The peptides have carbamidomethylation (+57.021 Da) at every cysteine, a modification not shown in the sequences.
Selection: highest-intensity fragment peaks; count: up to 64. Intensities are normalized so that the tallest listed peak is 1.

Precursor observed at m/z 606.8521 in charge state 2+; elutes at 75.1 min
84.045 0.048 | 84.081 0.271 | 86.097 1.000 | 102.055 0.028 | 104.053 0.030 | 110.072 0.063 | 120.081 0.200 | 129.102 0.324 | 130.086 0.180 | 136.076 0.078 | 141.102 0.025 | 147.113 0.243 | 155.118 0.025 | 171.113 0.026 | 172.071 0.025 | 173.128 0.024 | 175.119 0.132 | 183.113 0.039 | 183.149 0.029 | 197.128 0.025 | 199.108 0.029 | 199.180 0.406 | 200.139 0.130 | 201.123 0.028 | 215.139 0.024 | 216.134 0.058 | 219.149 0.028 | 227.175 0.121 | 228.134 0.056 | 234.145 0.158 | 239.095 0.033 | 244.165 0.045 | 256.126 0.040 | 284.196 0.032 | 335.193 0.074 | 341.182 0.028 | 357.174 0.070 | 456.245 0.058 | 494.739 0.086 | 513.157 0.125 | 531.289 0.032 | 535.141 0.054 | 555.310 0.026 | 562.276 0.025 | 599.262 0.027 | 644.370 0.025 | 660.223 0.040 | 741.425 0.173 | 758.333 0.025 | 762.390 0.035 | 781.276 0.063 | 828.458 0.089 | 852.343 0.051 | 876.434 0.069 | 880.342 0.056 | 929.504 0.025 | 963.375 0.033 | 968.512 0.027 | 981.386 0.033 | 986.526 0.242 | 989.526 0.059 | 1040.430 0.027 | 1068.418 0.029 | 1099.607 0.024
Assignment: ILGTSPLQIDR
Probability correct: 99%
Modified residues: none | Formula: C53H93N15O17 | Calculated mass: 1211.6874 Da | Intensity explained: 43% | Bond coverage: 8 of 10 | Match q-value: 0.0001 | From protein: Carbamoyl-phosphate synthase [ammonia], mitochondrial (cps1, A0A8C4GJF9) | Neutral mass: 1211.690 Da
Interpreted peaks: 86.097 (L/I immonium); 199.180 (a2); 986.526 (y9); 741.425 (y6); 175.119 (y1); 227.175 (b2); 828.458 (y7); 357.174 (int(QID)); 84.045 (Q-NH3 immonium); 531.289 (y4); 284.196 (b3); 968.512 (y9-H2O); 171.113 (int(LG)); 929.504 (y8); 644.370 (y5); 1099.607 (y10)

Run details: Taxonomy: Dicentrarchus labrax. Experimental condition: material: liver; time: 85 days of feeding. Cleavage enzyme: trypsin. Acquired on Q Exactive.